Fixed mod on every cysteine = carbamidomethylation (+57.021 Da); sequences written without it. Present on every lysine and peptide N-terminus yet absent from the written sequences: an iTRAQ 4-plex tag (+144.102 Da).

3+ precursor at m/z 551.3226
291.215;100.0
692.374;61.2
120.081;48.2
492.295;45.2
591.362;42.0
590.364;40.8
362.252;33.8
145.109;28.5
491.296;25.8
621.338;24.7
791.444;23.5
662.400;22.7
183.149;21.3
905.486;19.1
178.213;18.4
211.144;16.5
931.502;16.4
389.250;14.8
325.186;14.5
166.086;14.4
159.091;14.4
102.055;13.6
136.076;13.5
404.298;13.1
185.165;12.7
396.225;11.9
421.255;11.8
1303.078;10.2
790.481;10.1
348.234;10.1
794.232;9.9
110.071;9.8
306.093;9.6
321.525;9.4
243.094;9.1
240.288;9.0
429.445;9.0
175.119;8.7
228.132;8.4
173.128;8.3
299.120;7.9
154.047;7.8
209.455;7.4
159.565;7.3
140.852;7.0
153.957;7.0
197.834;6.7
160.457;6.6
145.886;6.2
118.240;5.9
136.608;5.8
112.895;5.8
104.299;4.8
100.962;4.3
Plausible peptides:
* YIAEAVASIVEAK, probability 99%
Modifications: only the fixed ones
Molecular formula: C70[13C]6H126N16[15N]2O22
Monoisotopic mass: 1650.9436 Da
Precursor mass error: +1.4 ppm
Backbone bonds with an ion: 10 of 12
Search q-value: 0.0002
Protein match: Regulator of nonsense transcripts 2 (Upf2, A2AT37)
Position in protein: 200-212
Species: Mus musculus
Order not shown by the fragments: Y1-I2, S8-I9
Identified fragments:
291.215;100.0 = y1+
692.374;61.2 = b5+
120.081;48.2 = unassigned
492.295;45.2 = b3+
591.362;42.0 = unassigned
590.364;40.8 = y4+
362.252;33.8 = y2+
145.109;28.5 = cleaved tag
491.296;25.8 = y3+
621.338;24.7 = b4+
791.444;23.5 = b6+
662.400;22.7 = unassigned
183.149;21.3 = unassigned
905.486;19.1 = unassigned
178.213;18.4 = unassigned
211.144;16.5 = unassigned
931.502;16.4 = b8-H2O+
389.250;14.8 = unassigned
325.186;14.5 = unassigned
166.086;14.4 = unassigned
159.091;14.4 = unassigned
102.055;13.6 = E immonium
136.076;13.5 = Y immonium
404.298;13.1 = unassigned
185.165;12.7 = unassigned
396.225;11.9 = unassigned
421.255;11.8 = b2+
1303.078;10.2 = unassigned
790.481;10.1 = y6+
348.234;10.1 = unassigned
794.232;9.9 = unassigned
110.071;9.8 = unassigned
306.093;9.6 = unassigned
321.525;9.4 = unassigned
243.094;9.1 = unassigned
240.288;9.0 = unassigned
429.445;9.0 = unassigned
175.119;8.7 = unassigned
228.132;8.4 = unassigned
173.128;8.3 = unassigned
299.120;7.9 = unassigned
154.047;7.8 = unassigned
209.455;7.4 = unassigned
159.565;7.3 = unassigned
140.852;7.0 = unassigned
153.957;7.0 = unassigned
197.834;6.7 = unassigned
160.457;6.6 = unassigned
145.886;6.2 = unassigned
118.240;5.9 = unassigned
136.608;5.8 = unassigned
112.895;5.8 = unassigned
104.299;4.8 = unassigned
100.962;4.3 = unassigned

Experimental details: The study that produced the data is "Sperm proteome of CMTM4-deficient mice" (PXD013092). The sample was taken from Mus musculus. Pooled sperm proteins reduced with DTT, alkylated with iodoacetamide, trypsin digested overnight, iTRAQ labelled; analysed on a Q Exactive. Proteins were cut into peptides with trypsin. Data acquired on Q Exactive.